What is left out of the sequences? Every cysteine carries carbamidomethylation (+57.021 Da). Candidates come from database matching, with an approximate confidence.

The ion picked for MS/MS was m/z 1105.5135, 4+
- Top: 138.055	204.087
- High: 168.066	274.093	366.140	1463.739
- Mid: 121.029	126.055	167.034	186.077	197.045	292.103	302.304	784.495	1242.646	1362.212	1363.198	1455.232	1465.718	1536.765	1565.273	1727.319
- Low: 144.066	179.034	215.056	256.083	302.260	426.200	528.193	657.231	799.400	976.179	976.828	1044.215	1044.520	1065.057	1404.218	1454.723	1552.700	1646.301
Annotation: nothing assigned
ID: no reliable match
Observed mass: 4418.025 Da

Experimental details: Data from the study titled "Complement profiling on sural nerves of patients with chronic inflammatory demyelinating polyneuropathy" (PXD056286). The sample is from Homo sapiens. Experimental condition: material: sural nerve. Protein cleavage by trypsin. Fragmentation was carried out by HCD, with Q Exactive HF as the instrument.